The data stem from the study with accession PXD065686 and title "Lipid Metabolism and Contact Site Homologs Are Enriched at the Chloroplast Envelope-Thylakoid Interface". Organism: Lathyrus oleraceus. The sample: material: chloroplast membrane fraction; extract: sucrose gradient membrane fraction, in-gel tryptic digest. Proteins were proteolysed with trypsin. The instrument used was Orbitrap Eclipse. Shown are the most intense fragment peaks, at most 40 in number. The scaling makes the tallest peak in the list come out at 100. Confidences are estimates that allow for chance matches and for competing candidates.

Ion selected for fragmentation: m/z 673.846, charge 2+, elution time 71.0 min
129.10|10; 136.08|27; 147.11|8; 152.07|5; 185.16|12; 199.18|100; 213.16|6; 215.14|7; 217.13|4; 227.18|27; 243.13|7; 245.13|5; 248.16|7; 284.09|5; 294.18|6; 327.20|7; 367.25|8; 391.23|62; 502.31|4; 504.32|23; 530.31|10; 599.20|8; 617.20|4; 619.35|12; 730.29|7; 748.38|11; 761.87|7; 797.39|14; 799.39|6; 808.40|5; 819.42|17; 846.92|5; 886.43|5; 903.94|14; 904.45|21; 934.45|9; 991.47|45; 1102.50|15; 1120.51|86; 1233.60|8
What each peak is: y1 = 147.11, y2 = 294.18, y3 = 391.23, y4 = 504.32, y5 = 619.35, y6 = 748.38, y7 = 819.42, y8 = 934.45, y9 = 991.47, y10 = 1120.51, y11 = 1233.60, b2 = 227.18, y1-H2O = 129.10, y10-H2O = 1102.50, a2 = 199.18, internal IE-CO = 215.14, internal PF-CO = 217.13, internal IE = 243.13, internal PF = 245.13
Leading candidate: IIEGDAEDLPFK (confidence 99%)
PTMs: none; Matched intensity: 71%; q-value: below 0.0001; Order not shown by the fragments: none